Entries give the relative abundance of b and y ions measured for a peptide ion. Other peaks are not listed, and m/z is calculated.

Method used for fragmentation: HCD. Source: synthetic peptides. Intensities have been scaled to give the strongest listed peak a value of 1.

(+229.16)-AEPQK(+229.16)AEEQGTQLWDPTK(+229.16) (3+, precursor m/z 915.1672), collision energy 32
mz:287.692 h:0.020 ion:y3++
mz:301.207 h:0.060 ion:b1
mz:376.276 h:0.120 ion:y1
mz:430.250 h:0.200 ion:b2
mz:477.323 h:0.030 ion:y2
mz:506.813 h:0.040 ion:b5++
mz:542.332 h:0.050 ion:b6++
mz:574.376 h:1.000 ion:y3
mz:606.853 h:0.090 ion:b7++
mz:655.361 h:0.020 ion:b4
mz:671.374 h:0.100 ion:b8++
mz:689.403 h:0.180 ion:y4
mz:735.404 h:0.110 ion:b9++
mz:763.914 h:0.060 ion:b10++
mz:814.438 h:0.110 ion:b11++
mz:875.482 h:0.140 ion:y5
mz:878.468 h:0.240 ion:b12++
mz:935.010 h:0.190 ion:b13++
mz:988.567 h:0.070 ion:y6
mz:1012.619 h:0.020 ion:b5
mz:1028.049 h:0.050 ion:b14++
mz:1083.656 h:0.010 ion:b6
mz:1085.563 h:0.320 ion:b15++
mz:1116.625 h:0.030 ion:y7
mz:1157.626 h:0.060 ion:y16++
mz:1212.699 h:0.020 ion:b7
mz:1217.673 h:0.020 ion:y8
mz:1274.694 h:0.030 ion:y9
mz:1341.741 h:0.020 ion:b8
mz:1402.753 h:0.010 ion:y10
mz:1531.795 h:0.010 ion:y11

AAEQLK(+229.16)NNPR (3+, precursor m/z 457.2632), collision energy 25
mz:143.081 h:0.270 ion:b2
mz:175.119 h:0.220 ion:y1
mz:272.124 h:0.100 ion:b3
mz:272.172 h:0.210 ion:y2
mz:429.261 h:0.500 ion:y5++
mz:485.803 h:0.470 ion:y6++
mz:500.258 h:0.320 ion:y4
mz:549.833 h:0.550 ion:y7++
mz:598.335 h:0.140 ion:b9++
mz:614.354 h:1.000 ion:y8++
mz:649.873 h:0.190 ion:y9++

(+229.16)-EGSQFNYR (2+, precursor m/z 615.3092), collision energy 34
mz:175.119 h:1.000 ion:y1
mz:338.182 h:0.210 ion:y2
mz:359.213 h:0.610 ion:b1
mz:416.234 h:0.150 ion:b2
mz:436.206 h:0.030 ion:y7++
mz:452.225 h:0.080 ion:y3
mz:503.266 h:0.230 ion:b3
mz:599.294 h:0.080 ion:y4
mz:631.325 h:0.650 ion:b4
mz:727.352 h:0.040 ion:y5
mz:778.393 h:0.260 ion:b5
mz:814.384 h:0.040 ion:y6
mz:871.406 h:0.320 ion:y7
mz:892.436 h:0.390 ion:b6
mz:1055.500 h:0.140 ion:b7

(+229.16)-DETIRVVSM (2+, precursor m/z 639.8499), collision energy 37
mz:150.058 h:0.203 ion:y1
mz:237.090 h:0.438 ion:y2
mz:345.197 h:0.516 ion:b1
mz:422.740 h:0.969 ion:b5++
mz:472.274 h:0.125 ion:b6++
mz:474.240 h:0.438 ion:b2
mz:521.808 h:0.234 ion:b7++
mz:565.324 h:0.297 ion:b8++
mz:575.287 h:1.000 ion:b3
mz:591.328 h:0.109 ion:y5
mz:688.371 h:0.469 ion:b4
mz:704.412 h:0.141 ion:y6
mz:805.460 h:0.297 ion:y7
mz:934.503 h:0.859 ion:y8

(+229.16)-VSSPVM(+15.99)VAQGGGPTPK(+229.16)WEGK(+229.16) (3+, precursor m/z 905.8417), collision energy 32
mz:329.239 h:0.636 ion:b1
mz:376.276 h:0.182 ion:y1
mz:416.271 h:0.364 ion:b2
mz:433.297 h:0.636 ion:y2
mz:503.303 h:0.636 ion:b3
mz:562.340 h:0.182 ion:y3
mz:601.869 h:1.000 ion:y6++
mz:699.424 h:0.364 ion:b5
mz:700.919 h:0.364 ion:y8++
mz:729.429 h:0.364 ion:y9++
mz:748.419 h:0.636 ion:y4
mz:757.940 h:0.364 ion:y10++
mz:786.451 h:0.545 ion:y11++
mz:846.459 h:0.273 ion:b6
mz:850.480 h:0.364 ion:y12++
mz:885.999 h:0.364 ion:y13++
mz:935.533 h:0.182 ion:y14++
mz:945.528 h:0.091 ion:b7
mz:1016.565 h:0.091 ion:b8
mz:1107.111 h:0.091 ion:y17++
mz:1142.114 h:0.091 ion:b18++
mz:1202.730 h:0.273 ion:y6

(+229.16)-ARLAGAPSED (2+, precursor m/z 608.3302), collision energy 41
mz:134.045 h:0.437 ion:y1
mz:263.087 h:0.113 ion:y2
mz:301.207 h:0.183 ion:b1
mz:349.729 h:0.479 ion:b5++
mz:350.119 h:0.183 ion:y3
mz:385.248 h:0.718 ion:b6++
mz:433.774 h:0.605 ion:b7++
mz:447.172 h:0.873 ion:y4
mz:457.308 h:0.225 ion:b2
mz:477.290 h:0.747 ion:b8++
mz:541.811 h:0.535 ion:b9++
mz:698.451 h:0.535 ion:b5
mz:769.488 h:1.000 ion:b6
mz:953.573 h:0.169 ion:b8

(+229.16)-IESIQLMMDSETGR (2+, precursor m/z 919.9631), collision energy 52
mz:175.119 h:0.590 ion:y1
mz:232.140 h:0.190 ion:y2
mz:333.188 h:0.340 ion:y3
mz:343.254 h:0.590 ion:b1
mz:462.231 h:0.050 ion:y4
mz:472.297 h:0.920 ion:b2
mz:549.263 h:0.390 ion:y5
mz:559.329 h:1.000 ion:b3
mz:672.413 h:0.350 ion:b4
mz:795.330 h:0.020 ion:y7
mz:800.472 h:0.400 ion:b5
mz:913.556 h:0.040 ion:b6

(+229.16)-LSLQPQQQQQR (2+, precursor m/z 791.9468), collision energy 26
mz:175.119 h:0.130 ion:y1
mz:303.178 h:0.040 ion:y2
mz:343.254 h:0.420 ion:b1
mz:430.286 h:0.200 ion:b2
mz:431.236 h:0.050 ion:y3
mz:456.736 h:0.020 ion:y7++
mz:543.370 h:0.290 ion:b3
mz:559.295 h:0.060 ion:y4
mz:671.429 h:1.000 ion:b4
mz:687.353 h:0.060 ion:y5
mz:815.412 h:0.030 ion:y6
mz:896.540 h:0.070 ion:b6
mz:912.465 h:0.960 ion:y7
mz:1024.599 h:0.100 ion:b7
mz:1040.523 h:0.270 ion:y8
mz:1152.657 h:0.080 ion:b8
mz:1153.607 h:0.170 ion:y9
mz:1240.639 h:0.450 ion:y10
mz:1280.716 h:0.050 ion:b9
mz:1408.775 h:0.100 ion:b10

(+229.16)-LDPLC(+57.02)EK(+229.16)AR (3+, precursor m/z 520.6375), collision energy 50
mz:175.119 h:0.350 ion:y1
mz:246.156 h:0.060 ion:y2
mz:302.211 h:0.030 ion:y3++
mz:343.254 h:0.270 ion:b1
mz:366.732 h:0.010 ion:y4++
mz:446.747 h:0.010 ion:y5++
mz:458.281 h:1.000 ion:b2
mz:503.289 h:0.020 ion:y6++
mz:551.816 h:0.090 ion:y7++
mz:555.334 h:0.140 ion:b3
mz:603.414 h:0.020 ion:y3
mz:668.418 h:0.060 ion:b4
mz:732.457 h:0.030 ion:y4
mz:828.449 h:0.020 ion:b5
mz:892.487 h:0.050 ion:y5
mz:957.491 h:0.010 ion:b6
mz:1005.571 h:0.030 ion:y6
mz:1102.624 h:0.040 ion:y7

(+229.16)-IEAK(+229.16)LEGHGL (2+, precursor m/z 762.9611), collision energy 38
mz:326.182 h:0.360 ion:y3
mz:343.254 h:0.420 ion:b1
mz:383.204 h:0.180 ion:y4
mz:472.297 h:0.400 ion:b2
mz:507.342 h:0.260 ion:b5++
mz:512.246 h:0.100 ion:y5
mz:543.334 h:0.200 ion:b3
mz:571.863 h:0.860 ion:b6++
mz:591.838 h:0.040 ion:y9++
mz:600.374 h:0.600 ion:b7++
mz:625.330 h:0.130 ion:y6
mz:668.903 h:1.000 ion:b8++
mz:697.414 h:0.700 ion:b9++
mz:900.592 h:0.200 ion:b4
mz:982.588 h:0.110 ion:y7
mz:1013.676 h:0.150 ion:b5
mz:1053.625 h:0.170 ion:y8
mz:1142.719 h:0.230 ion:b6
mz:1182.668 h:0.350 ion:y9
mz:1199.740 h:0.180 ion:b7

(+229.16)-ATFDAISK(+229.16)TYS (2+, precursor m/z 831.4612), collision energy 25
mz:301.207 h:0.320 ion:b1
mz:402.255 h:0.170 ion:b2
mz:549.323 h:0.120 ion:b3
mz:646.884 h:0.580 ion:b8++
mz:664.350 h:0.970 ion:b4
mz:697.408 h:0.590 ion:b9++
mz:727.419 h:0.090 ion:y4
mz:735.387 h:0.130 ion:b5
mz:778.940 h:1.000 ion:b10++
mz:814.451 h:0.330 ion:y5
mz:848.472 h:0.260 ion:b6
mz:927.535 h:0.090 ion:y6
mz:935.504 h:0.060 ion:b7
mz:998.572 h:0.600 ion:y7
mz:1260.667 h:0.080 ion:y9
mz:1361.715 h:0.130 ion:y10